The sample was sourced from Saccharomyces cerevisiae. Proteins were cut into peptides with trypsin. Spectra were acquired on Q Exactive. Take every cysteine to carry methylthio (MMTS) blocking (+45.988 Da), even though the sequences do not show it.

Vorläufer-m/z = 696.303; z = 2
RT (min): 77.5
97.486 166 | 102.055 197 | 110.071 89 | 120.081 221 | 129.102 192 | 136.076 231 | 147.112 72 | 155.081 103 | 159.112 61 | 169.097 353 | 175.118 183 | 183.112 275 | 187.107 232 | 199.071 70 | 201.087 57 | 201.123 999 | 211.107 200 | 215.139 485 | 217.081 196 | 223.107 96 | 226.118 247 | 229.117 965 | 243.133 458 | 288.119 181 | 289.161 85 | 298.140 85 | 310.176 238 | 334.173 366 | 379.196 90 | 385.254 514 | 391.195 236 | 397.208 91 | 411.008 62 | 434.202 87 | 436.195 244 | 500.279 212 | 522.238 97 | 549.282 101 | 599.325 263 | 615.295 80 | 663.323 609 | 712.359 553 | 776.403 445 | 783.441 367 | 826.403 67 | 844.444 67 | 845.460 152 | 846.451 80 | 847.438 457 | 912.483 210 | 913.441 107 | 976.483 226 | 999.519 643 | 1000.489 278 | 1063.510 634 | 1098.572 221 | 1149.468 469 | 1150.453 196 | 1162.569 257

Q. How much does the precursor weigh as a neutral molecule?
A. 1390.591 Da, found by subtracting 1.00728 from the m/z and multiplying the difference by 2.

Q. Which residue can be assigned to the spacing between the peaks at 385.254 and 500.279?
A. A gap of 115.025 fits aspartate (D), residue mass 115.027.

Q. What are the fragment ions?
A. [(102.06, "E immonium"), (175.12, "y1"), (215.14, "a2"), (243.13, "b2"), (385.25, "y3"), (500.28, "y4"), (712.36, "y6"), (826.40, "y7"), (913.44, "y8"), (1149.47, "y10")]

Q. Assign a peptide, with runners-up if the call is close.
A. IECSSNPDDPIR
Est. probability: 99%

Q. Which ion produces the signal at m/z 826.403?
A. The ion y7 accounts for m/z 826.403: the last 7 residues (NPDDPIR), charge 1+.

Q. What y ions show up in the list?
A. y1, y3, y4, y6, y7, y8 and y10.

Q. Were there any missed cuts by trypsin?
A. The peptide contains none.